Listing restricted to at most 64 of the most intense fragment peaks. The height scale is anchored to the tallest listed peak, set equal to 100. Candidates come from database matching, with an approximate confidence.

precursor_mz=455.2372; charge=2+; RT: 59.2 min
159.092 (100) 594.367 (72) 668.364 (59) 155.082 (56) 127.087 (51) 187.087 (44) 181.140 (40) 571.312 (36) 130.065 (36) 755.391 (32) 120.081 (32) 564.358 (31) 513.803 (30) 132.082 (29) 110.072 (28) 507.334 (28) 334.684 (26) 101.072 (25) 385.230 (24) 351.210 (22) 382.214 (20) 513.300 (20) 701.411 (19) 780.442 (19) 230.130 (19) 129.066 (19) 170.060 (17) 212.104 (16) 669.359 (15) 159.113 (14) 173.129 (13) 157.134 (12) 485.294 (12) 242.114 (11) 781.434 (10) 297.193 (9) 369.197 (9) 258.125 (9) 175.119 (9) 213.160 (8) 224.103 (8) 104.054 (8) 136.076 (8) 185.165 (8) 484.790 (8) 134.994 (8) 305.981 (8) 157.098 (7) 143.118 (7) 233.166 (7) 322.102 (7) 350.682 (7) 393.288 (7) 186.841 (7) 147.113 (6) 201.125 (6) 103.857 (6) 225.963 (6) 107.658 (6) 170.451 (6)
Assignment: GPSPWGFR(+6.02) - very strong, 99%
Modifications: a heavy SILAC label on R8
Elemental formula: C37[13C]6H58N12O10
Calculated mass: 908.4600 Da
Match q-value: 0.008
Protein's organism: Homo sapiens
Stretches of unproven order: G1-P2, G6-F7
Explained peaks:
| m/z | ion |
|---|---|
| 120.081 | imm F |
| 127.087 | a2 |
| 155.082 | b2 |
| 159.092 | imm W |
| 181.140 | y1 |
| 224.103 | b3-H2O |
| 242.114 | b3 |
| 334.684 | y5 2+ |
| 369.197 | y6-H2O 2+ |
| 385.230 | y3 |
| 571.312 | y4 |
| 668.364 | y5 |
| 755.391 | y6 |

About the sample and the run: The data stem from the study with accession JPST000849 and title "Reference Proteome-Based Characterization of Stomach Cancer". The sample was sourced from Homo sapiens. Conditions of this sample: strain: SNU-1; material: cells; health: stomach cancer; fraction: fraction 7. Protease for the digest: trypsin. Fragmentation: HCD; instrument: Q Exactive.